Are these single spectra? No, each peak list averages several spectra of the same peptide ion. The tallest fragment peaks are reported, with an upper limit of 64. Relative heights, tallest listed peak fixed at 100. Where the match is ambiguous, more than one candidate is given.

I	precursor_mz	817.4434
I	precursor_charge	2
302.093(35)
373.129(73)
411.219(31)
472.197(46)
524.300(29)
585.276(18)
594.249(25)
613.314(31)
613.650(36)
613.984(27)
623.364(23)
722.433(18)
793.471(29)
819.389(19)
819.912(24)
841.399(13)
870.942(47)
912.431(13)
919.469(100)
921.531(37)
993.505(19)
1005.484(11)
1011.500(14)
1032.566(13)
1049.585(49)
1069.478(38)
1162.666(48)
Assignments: 411.22 [y3 +YTK], 524.30 [y4 +I], 623.36 [y5 +V], 722.43 [y6 +V], 793.47 [y7 +A], 921.53 [y8 +Q], 1049.59 [y9 +Q], 1162.67 [y10 +L], 302.09 [b3 +DDA], 373.13 [b4 +A], 472.20 [b5 +V], 585.28 [b6 +L], 841.40 [b8 +QQ], 912.43 [b9 +A], 1011.50 [b10 +V], 1032.57 [y9-NH3]
Best candidate: DDAAVLQQAVVIYTK
Conf.: almost certain
Chemical formula: C73H120N18O24 | Cleavages seen: 10 of 14

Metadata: Organism of origin: Zea mays. The method of fragmentation was CID.